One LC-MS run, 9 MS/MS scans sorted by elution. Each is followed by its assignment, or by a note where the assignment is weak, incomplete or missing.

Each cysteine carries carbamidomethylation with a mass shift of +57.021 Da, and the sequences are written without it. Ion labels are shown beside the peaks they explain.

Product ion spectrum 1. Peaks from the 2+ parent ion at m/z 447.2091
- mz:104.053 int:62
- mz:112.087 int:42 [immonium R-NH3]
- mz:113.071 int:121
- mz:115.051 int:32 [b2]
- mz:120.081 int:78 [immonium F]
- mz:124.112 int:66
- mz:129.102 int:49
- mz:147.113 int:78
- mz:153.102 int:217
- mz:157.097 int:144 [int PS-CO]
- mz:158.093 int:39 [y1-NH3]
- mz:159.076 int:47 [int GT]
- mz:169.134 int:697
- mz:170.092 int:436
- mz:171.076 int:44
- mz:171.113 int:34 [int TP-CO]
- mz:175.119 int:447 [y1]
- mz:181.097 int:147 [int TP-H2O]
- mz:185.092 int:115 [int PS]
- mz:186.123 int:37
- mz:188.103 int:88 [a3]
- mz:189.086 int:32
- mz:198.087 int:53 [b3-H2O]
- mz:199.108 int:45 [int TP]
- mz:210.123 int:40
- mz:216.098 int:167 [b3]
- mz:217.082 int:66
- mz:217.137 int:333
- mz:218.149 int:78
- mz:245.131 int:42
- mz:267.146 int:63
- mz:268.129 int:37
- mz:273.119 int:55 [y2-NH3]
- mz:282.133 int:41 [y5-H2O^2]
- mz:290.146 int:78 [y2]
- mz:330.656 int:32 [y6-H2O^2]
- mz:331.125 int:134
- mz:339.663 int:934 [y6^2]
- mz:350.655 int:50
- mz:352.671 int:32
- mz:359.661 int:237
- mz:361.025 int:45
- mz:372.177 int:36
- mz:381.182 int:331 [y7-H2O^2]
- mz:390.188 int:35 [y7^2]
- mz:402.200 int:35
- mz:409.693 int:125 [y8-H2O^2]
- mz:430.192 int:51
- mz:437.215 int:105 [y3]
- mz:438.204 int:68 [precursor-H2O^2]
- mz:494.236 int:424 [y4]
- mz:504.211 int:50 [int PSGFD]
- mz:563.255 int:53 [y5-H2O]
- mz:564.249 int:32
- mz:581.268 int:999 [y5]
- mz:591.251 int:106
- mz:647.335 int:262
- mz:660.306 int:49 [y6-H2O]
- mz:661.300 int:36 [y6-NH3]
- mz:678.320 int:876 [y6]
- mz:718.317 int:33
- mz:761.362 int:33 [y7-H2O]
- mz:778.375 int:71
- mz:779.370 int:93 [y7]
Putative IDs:
1. GGTPSGFDR (99%)

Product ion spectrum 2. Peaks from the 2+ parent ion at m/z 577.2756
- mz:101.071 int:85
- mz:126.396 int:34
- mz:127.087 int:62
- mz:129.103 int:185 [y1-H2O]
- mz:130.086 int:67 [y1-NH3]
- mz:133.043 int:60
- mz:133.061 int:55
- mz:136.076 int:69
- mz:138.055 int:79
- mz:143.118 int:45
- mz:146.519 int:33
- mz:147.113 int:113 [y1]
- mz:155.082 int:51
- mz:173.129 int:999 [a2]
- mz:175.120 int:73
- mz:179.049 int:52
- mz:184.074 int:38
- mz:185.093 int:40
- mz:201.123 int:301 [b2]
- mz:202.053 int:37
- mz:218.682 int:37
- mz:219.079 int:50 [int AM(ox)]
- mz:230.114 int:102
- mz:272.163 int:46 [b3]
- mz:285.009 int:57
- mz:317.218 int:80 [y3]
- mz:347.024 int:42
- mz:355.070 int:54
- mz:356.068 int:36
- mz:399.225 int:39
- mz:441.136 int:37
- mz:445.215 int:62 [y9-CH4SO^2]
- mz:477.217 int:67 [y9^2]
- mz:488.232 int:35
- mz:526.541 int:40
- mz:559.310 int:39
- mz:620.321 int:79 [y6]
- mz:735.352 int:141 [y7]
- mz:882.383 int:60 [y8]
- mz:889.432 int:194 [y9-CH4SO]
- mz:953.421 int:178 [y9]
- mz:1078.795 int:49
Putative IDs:
1. TVAM(ox)DSTDGLK (99%)

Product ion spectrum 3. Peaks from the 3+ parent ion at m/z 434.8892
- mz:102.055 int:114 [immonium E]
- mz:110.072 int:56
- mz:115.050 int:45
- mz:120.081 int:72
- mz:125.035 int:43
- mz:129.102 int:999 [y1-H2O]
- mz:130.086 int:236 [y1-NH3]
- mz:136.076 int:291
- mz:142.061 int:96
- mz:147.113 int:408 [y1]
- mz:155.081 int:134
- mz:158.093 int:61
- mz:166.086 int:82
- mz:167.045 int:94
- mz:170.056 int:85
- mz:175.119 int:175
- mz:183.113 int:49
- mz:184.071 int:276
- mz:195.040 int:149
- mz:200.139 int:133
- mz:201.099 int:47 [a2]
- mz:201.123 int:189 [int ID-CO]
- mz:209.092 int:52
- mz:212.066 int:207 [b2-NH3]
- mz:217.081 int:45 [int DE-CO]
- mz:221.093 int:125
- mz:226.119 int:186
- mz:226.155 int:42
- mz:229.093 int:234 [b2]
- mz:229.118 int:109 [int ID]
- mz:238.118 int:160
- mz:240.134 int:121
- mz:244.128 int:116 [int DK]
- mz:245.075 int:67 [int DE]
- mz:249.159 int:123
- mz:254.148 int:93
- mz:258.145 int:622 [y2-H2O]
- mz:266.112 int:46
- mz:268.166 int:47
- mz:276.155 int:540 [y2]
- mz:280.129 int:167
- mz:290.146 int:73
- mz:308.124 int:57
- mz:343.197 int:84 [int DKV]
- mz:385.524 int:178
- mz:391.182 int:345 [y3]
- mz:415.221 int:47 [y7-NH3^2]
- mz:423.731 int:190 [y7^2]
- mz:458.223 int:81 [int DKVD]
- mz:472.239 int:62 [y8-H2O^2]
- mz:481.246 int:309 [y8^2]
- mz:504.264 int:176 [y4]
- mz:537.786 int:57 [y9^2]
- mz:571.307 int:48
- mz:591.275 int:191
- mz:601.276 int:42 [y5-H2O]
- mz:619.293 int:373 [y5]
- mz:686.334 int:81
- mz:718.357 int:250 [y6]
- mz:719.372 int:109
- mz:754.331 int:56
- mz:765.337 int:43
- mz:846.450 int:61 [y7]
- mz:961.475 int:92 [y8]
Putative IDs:
1. NNIDKVDIDEK (99%)

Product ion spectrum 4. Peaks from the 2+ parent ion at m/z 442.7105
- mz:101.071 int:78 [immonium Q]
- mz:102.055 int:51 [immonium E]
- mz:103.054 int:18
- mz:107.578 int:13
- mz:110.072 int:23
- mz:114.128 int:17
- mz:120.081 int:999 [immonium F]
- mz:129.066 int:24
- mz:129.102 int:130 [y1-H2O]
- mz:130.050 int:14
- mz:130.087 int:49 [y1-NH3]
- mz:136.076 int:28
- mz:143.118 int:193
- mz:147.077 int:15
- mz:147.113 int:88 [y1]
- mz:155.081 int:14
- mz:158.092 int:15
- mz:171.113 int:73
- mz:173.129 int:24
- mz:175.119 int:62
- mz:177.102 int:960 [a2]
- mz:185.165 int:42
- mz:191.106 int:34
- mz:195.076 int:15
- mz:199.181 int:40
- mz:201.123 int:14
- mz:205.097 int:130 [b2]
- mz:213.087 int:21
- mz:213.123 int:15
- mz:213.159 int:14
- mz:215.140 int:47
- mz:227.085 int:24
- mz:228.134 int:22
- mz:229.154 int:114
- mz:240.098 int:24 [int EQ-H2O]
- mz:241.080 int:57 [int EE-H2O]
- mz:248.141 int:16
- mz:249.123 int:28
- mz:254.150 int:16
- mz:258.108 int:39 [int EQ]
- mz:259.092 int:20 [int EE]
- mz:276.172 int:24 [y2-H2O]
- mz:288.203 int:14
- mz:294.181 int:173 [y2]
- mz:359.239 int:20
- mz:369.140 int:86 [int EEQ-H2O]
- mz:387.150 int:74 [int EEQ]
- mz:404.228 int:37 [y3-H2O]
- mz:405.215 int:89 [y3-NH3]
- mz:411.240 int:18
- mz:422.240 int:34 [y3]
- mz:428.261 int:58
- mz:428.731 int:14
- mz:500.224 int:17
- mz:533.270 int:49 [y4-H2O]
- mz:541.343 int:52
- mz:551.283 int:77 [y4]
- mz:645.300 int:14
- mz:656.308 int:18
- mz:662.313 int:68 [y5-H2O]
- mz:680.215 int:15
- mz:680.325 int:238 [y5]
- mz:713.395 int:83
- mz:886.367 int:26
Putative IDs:
1. GFEEQFK (90%)

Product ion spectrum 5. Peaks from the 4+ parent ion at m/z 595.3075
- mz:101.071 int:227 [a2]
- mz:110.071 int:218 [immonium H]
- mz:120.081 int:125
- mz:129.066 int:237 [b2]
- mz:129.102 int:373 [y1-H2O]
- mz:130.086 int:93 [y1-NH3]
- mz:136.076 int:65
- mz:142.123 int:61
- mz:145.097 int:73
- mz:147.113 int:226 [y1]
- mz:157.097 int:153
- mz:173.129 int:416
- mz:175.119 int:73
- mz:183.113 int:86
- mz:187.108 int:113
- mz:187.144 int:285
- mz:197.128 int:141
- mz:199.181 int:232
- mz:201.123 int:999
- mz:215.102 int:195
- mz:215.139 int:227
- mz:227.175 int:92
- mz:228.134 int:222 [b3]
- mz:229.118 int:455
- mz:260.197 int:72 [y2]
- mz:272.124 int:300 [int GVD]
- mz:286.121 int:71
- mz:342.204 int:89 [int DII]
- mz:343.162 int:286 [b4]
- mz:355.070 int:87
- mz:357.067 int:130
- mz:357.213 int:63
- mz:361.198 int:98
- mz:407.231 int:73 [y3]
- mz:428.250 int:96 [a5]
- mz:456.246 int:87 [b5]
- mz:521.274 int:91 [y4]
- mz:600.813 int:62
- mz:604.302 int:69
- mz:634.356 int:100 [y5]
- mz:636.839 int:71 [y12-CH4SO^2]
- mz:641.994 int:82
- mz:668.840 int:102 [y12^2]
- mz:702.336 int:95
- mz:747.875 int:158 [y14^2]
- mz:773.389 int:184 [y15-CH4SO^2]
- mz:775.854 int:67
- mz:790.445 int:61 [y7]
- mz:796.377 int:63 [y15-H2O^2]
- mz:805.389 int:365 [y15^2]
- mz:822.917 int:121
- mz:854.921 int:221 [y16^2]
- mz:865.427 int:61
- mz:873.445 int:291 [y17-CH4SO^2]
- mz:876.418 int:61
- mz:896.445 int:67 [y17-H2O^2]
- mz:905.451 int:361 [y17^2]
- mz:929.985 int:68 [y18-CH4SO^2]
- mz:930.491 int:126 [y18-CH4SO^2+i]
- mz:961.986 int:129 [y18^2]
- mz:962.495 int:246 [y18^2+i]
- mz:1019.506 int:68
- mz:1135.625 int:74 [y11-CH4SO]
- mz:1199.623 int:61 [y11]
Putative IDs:
1. AGVDIITVDSAHGHSQGVINM(ox)IK (99%)

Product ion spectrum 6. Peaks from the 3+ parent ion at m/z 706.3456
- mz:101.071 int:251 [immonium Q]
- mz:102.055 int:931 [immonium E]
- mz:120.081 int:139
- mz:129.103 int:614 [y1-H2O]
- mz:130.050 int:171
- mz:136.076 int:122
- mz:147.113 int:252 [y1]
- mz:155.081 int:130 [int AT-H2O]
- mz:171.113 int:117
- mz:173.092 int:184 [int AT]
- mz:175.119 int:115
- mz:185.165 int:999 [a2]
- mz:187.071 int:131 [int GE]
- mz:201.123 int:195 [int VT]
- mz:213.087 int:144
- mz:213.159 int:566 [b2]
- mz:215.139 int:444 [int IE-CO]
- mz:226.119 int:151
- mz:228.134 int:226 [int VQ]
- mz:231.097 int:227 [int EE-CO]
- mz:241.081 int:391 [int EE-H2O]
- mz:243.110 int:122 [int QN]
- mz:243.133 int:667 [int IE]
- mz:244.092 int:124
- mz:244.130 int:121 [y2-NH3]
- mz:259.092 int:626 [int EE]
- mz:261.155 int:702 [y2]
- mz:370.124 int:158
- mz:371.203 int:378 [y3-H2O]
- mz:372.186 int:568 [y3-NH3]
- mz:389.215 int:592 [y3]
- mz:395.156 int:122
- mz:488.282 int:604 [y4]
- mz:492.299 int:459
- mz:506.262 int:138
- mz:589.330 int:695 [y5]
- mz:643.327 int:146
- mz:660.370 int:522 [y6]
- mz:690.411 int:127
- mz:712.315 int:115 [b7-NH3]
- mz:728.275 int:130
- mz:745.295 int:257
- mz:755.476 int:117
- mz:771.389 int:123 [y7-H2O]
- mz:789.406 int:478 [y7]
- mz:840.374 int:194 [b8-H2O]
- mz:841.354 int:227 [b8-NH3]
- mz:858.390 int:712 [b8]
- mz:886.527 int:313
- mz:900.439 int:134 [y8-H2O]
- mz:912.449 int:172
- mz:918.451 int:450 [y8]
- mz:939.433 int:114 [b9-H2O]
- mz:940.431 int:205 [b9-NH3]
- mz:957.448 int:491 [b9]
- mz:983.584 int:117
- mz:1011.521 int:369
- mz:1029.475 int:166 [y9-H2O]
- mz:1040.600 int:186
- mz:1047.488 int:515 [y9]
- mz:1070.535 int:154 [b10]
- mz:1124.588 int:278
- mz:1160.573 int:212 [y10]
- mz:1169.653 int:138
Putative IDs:
1. LVTDNGEEVIEEEATVQNK (99%)

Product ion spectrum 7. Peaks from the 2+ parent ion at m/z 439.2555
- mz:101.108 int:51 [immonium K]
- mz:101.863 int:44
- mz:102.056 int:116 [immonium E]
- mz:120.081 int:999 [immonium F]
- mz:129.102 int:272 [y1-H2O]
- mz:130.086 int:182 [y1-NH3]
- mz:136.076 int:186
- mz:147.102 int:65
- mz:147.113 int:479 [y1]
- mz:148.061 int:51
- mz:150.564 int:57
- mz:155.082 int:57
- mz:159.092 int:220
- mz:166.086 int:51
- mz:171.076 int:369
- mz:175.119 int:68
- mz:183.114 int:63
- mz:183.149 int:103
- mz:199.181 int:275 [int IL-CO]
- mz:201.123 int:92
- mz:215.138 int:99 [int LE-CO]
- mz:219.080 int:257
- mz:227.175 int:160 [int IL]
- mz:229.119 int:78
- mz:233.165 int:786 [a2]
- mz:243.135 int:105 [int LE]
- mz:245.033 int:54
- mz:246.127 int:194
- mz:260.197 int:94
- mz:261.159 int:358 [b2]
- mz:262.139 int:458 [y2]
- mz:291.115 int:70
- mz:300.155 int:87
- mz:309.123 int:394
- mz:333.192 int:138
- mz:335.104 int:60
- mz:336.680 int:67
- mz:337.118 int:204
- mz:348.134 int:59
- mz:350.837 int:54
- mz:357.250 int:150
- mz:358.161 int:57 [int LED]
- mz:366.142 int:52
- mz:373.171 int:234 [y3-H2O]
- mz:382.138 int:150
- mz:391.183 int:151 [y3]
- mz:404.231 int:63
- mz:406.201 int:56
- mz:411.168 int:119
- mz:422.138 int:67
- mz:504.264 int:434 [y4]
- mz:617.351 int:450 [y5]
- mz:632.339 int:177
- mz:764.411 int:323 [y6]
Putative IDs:
1. IFILEDK (98%)

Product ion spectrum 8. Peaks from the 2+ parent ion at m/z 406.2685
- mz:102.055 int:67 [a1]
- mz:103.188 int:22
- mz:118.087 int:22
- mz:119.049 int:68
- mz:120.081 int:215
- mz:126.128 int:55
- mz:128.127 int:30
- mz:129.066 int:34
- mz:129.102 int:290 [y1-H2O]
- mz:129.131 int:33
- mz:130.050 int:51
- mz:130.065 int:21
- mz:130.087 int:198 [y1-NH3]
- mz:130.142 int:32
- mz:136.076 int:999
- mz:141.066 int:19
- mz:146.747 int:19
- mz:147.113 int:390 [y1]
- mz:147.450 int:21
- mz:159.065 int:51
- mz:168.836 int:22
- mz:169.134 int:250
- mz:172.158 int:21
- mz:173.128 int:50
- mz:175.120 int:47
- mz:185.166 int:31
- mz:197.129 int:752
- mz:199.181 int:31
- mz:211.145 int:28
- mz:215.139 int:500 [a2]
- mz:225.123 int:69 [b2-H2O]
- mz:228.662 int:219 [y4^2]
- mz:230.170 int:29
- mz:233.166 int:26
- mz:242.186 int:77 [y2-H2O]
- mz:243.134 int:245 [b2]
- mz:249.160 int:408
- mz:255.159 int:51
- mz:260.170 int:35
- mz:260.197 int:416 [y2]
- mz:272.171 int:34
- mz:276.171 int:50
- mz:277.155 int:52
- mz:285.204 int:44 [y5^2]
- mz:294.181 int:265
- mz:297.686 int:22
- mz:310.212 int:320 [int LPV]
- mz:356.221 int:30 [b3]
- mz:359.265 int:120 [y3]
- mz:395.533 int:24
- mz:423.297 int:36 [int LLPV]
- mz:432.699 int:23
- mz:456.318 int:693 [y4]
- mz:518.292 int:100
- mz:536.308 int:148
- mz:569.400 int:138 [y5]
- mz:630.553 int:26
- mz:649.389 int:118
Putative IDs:
1. ELLPVIK (80%)

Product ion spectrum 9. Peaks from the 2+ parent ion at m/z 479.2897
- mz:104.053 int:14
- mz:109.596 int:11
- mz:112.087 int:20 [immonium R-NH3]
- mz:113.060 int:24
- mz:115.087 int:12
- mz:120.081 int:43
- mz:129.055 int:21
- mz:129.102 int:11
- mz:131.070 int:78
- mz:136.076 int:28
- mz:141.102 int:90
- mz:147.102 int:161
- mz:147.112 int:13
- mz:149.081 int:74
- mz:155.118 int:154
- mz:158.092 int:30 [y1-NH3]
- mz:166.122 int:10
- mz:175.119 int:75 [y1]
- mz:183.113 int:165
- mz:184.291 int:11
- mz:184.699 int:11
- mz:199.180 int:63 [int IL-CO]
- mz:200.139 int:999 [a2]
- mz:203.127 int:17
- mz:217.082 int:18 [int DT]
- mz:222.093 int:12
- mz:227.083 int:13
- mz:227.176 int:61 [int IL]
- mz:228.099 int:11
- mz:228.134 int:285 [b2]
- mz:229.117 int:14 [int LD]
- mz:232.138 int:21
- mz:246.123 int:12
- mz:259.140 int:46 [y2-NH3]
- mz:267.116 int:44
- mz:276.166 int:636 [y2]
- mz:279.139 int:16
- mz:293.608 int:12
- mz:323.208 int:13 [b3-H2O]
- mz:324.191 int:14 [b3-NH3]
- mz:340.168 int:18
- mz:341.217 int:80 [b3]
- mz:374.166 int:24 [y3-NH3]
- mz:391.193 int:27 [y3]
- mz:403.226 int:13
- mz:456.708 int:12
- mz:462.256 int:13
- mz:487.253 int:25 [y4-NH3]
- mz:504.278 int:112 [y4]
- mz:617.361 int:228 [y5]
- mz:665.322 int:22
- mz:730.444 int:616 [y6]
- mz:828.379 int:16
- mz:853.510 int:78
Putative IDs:
1. NILLLDTR (95%)

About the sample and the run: Protein digestion was performed with trypsin. MS/MS on Q Exactive HF, fragmentation by HCD.